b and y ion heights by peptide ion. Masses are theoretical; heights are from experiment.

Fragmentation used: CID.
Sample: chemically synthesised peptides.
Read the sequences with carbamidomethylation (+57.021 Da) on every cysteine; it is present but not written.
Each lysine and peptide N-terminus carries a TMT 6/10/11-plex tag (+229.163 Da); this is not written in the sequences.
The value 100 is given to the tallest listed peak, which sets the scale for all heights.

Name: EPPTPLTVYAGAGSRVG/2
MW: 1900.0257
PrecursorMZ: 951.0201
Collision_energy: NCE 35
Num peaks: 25
331.209 6 y3
359.213 19 b1
456.266 2 b2
475.262 1 y5
546.299 1 y6
603.321 4 y7
624.341 1 y13^2
654.366 5 b4
674.358 4 y8
674.865 2 y14^2
723.391 1 y15^2
751.419 5 b5
771.917 100 y16^2
837.421 7 y9
864.503 9 b6
913.504 13 b16^2
936.490 2 y10
1037.537 5 y11
1064.619 2 b8
1227.682 2 b9
1247.674 15 y13
1298.719 2 b10
1348.722 2 y14
1445.775 4 y15
1542.828 34 y16

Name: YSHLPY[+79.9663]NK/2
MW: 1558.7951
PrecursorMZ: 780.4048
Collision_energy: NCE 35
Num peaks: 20
365.708 4 b4^2
376.276 17 y1
393.234 9 b1
414.234 1 b5^2
472.246 3 y5^2
480.266 8 b2
490.319 2 y2
540.776 1 y6^2
584.292 2 y7^2
592.771 2 b7^2
617.324 35 b3
730.409 100 b4
733.348 8 y3
827.461 1 b5
830.401 99 y4
943.485 24 y5
1070.491 8 b6
1080.544 8 y6
1167.576 10 y7
1184.534 11 b7

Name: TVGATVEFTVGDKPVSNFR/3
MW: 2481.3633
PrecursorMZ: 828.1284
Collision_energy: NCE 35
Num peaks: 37
322.187 2 y2
331.218 2 b1
360.195 2 y6^2
430.286 5 b2
487.308 4 b3
523.262 3 y4
538.824 100 y7^2
558.345 10 b4
596.338 3 y8^2
622.331 2 y5
624.849 4 y9^2
659.393 6 b5
674.383 9 y10^2
719.383 12 y6
724.907 4 y11^2
758.461 10 b6
798.441 11 y12^2
862.962 3 y13^2
882.501 13 b13^2
887.504 21 b7
912.496 1 y14^2
931.027 2 b14^2
963.020 6 y15^2
980.561 6 b15^2
998.539 4 y16^2
1024.077 4 b16^2
1027.049 9 y17^2
1034.572 5 b8
1076.641 17 y7
1081.099 5 b17^2
1135.620 2 b9
1154.633 4 b18^2
1191.668 1 y8
1248.690 9 y9
1347.758 2 y10
1406.736 20 b12
1448.806 1 y11